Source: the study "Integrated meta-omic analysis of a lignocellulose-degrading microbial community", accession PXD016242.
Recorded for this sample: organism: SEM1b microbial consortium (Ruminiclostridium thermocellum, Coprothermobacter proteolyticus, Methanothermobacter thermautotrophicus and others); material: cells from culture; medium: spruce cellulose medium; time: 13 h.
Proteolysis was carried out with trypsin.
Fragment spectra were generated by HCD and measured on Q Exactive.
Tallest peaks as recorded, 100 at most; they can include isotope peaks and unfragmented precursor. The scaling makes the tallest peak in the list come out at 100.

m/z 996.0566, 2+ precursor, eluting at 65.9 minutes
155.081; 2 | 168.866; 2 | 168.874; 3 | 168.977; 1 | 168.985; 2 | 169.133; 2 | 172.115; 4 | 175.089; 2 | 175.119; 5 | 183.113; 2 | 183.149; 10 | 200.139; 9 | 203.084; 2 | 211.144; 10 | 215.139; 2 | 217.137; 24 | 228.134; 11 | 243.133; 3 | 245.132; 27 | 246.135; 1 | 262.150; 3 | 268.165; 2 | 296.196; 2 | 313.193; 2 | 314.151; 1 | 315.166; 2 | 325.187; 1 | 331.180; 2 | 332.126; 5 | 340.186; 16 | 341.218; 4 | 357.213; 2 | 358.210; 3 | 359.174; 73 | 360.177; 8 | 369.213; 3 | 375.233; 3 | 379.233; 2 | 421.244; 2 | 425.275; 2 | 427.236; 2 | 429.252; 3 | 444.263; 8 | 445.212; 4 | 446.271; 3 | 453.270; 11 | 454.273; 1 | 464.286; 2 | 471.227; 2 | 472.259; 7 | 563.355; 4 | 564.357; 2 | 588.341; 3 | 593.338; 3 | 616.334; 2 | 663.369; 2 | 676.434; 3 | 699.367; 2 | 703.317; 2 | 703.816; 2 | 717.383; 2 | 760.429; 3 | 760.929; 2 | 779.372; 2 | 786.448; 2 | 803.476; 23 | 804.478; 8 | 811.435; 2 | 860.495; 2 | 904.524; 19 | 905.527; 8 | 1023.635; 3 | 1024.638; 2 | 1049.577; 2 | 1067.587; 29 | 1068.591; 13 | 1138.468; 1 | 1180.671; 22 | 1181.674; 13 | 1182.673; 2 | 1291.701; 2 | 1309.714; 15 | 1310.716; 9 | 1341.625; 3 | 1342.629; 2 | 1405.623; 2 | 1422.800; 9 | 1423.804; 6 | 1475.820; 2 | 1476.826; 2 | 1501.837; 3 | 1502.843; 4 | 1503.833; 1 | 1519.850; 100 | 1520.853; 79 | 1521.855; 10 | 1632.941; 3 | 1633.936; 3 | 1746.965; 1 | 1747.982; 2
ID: MLNLPLELYTPIFAISR (prob. 99%)
Formula: C94H151N21O24S | Monoisotopic mass: 1990.0962 Da | Mass error: +1.3 ppm | From protein: Citrate synthase (Cthe_3027, A3DJU4) | Location: 401-417 | Neutral mass: 1990.099 Da | Residues the ladder does not order: M1-L2, P11-I12
Peak annotations: {"175.119": "y1", "262.150": "y2", "375.233": "y3", "446.271": "y4", "593.338": "y5", "803.476": "y7", "904.524": "y8", "1067.587": "y9", "1180.671": "y10", "1309.714": "y11", "1422.800": "y12", "1519.850": "y13", "760.429": "y13^2+", "1632.941": "y14", "1746.965": "y15", "245.132": "b2", "359.174": "b3", "472.259": "b4", "811.435": "b7", "358.210": "y3-17", "786.448": "y7-17", "1049.577": "y9-18", "1291.701": "y11-18", "1501.837": "y13-18", "217.137": "a2", "331.180": "a3", "444.263": "a4", "183.149": "internal LP-28", "200.139": "internal LN-28", "211.144": "internal LP", "215.139": "internal LE-28", "228.134": "internal LN", "243.133": "internal LE", "325.187": "internal NLP", "340.186": "internal PLE", "341.218": "internal LNL", "429.252": "internal PIFA", "453.270": "internal LPLE", "616.334": "internal PLELY", "717.383": "internal PLELYT", "246.135": "b2 13C", "360.177": "b3 13C", "454.273": "internal LPLE 13C", "760.929": "y13^2+ 13C", "804.478": "y7 13C", "905.527": "y8 13C", "1068.591": "y9 13C", "1181.674": "y10 13C", "1182.673": "y10 13C2", "1310.716": "y11 13C", "1423.804": "y12 13C", "1502.843": "y13-18 13C", "1520.853": "y13 13C", "1521.855": "y13 13C2", "1633.936": "y14 13C", "1747.982": "y15 13C"}